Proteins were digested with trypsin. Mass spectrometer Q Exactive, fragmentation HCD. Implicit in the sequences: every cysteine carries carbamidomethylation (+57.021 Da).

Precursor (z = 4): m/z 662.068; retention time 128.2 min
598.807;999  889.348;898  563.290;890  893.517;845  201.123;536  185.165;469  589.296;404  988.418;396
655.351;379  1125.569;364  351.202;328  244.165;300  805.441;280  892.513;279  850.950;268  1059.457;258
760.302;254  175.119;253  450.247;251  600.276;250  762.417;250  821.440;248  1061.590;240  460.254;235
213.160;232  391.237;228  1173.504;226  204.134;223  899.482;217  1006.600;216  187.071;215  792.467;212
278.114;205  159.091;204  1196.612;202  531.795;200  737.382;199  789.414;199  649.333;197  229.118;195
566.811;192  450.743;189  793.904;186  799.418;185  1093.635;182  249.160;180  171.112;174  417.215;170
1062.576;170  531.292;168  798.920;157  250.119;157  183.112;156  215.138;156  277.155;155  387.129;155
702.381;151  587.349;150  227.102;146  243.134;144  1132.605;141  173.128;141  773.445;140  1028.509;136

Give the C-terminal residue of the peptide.
Arginine, i.e. R.

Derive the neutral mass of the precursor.
2644.243 Da; that is (m/z − 1.00728) times 4.

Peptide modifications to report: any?
Yes, it is modified: oxidation on M20.

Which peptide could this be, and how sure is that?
{"DLYHACEVANYIAPEHLEVM(ox)VR": "99%"}

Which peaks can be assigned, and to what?
m/z 598.81: y10++
m/z 889.35: b7+
m/z 563.29: y9++
m/z 201.12: a2+
m/z 988.42: b8+
m/z 655.35: y11++
m/z 1125.57: y9+
m/z 1059.46: b9+
m/z 760.30: b6+
m/z 175.12: y1+
m/z 450.25: y7++
m/z 600.28: b5+
m/z 762.42: y6+
m/z 1173.50: b10+
m/z 899.48: y7+
m/z 278.11: int. NY
m/z 1196.61: y10+
m/z 531.80: y9-CH4SO++ iso1
m/z 649.33: y5+
m/z 229.12: b2+
m/z 566.81: y10-CH4SO++
m/z 793.90: y13++
m/z 249.16: int. LY-CO
m/z 171.11: int. VA
m/z 531.29: y9-CH4SO++
m/z 250.12: int. NY-CO
m/z 215.14: int. LE-CO
m/z 277.16: int. LY
m/z 227.10: int. PE
m/z 243.13: int. LE
m/z 1132.61: y10-CH4SO+
m/z 1028.51: y8+

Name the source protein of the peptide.
Histidinol dehydrogenase (hisD, O66976), residues 309 to 330.

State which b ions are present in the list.
b2, b5, b6, b7, b8, b9 and b10.